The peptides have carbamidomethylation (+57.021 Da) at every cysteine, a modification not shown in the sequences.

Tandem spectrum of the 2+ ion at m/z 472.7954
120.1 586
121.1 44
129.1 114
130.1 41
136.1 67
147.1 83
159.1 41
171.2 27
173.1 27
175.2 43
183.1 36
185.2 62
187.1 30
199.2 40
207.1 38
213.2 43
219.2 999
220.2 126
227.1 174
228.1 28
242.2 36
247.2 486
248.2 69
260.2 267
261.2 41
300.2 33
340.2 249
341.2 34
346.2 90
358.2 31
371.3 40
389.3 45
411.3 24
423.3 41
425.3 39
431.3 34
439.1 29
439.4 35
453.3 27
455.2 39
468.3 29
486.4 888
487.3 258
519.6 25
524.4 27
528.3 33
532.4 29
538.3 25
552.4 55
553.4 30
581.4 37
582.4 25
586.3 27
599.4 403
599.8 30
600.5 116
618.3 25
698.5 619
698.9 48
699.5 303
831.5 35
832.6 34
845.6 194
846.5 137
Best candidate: VFVLPELK
How sure: very strong
Modifications: none | Formula: C47H77N9O11 | Theoretical neutral mass: 943.5743 Da | Mass error: +2.1 ppm | Share of listed intensity explained: 67% | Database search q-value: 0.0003 | Protein match: Pyridoxamine 5'-phosphate oxidase-related FMN-binding (Nmar_0787, A9A5H2) | Location: 124-131 | Protein's organism: Nitrosopumilus maritimus | Order taken from the database: none
What each peak is:
imm(F): 120.1
y1-H2O: 129.1
y1: 147.1
a2: 219.2
y2-H2O: 242.2
b2: 247.2
y2: 260.2
b3: 346.2
y3-H2O: 371.3
y3: 389.3
a4: 431.3
y4-H2O: 468.3
y4: 486.4
y4 iso1: 487.3
y5-H2O: 581.4
y5: 599.4
y6: 698.5
y7: 845.6

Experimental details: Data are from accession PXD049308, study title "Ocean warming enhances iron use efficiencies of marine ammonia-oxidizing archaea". The sample comes from Nitrosopumilus maritimus SCM1. The study asks how growth temperature and iron availability interact to shape iron requirements and iron use efficiency in the marine ammonia-oxidizing archaeon Nitrosopumilus maritimus SCM1. Cultures were grown at 23, 27 and 32 °C under low-iron (250 nM) and high-iron (1.25 µM) conditions, and whole-cell proteomes were compared. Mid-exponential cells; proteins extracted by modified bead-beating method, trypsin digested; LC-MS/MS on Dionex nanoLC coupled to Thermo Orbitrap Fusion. Sample conditions: strain: SCM1; material: whole cells; medium: trace metal clean medium with 1 mM ammonia. Digestion: trypsin. The spectra were recorded on Orbitrap Fusion. The fragment scans are low resolution (about ±0.5 m/z).